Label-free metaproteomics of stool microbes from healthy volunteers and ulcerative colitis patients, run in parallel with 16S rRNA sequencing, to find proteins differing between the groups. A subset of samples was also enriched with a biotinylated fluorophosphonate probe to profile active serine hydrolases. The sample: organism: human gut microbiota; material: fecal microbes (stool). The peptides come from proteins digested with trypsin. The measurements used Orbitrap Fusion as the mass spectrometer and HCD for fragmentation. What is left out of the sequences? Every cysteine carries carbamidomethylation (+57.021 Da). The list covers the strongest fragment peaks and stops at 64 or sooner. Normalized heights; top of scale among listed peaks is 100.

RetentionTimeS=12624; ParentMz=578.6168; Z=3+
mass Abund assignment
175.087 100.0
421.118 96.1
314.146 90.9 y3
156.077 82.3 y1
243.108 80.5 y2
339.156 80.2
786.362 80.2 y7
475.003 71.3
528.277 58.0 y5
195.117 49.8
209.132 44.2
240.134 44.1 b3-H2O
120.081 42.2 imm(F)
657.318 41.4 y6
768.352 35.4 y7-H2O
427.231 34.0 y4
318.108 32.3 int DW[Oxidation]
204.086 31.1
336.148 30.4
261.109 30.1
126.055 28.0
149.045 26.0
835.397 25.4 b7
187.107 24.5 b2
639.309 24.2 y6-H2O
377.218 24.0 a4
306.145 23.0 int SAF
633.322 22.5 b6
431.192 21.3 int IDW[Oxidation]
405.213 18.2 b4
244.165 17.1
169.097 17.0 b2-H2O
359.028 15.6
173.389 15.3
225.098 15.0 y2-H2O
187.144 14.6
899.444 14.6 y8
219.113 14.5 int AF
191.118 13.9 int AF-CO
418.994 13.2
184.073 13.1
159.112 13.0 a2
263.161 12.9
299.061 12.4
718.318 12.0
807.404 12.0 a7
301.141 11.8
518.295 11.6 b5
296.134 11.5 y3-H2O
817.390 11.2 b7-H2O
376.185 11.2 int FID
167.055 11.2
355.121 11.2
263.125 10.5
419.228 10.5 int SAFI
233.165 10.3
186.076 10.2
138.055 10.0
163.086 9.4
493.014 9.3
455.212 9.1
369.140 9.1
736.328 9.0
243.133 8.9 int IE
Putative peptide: VSAFIDW[Oxidation]IEETIASH
Chance of being right: 90%
Mods: oxidation on W7
Elemental formula: C79H116N18O26
Error: -1.3 ppm
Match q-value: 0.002
Observed mass: 1732.829 Da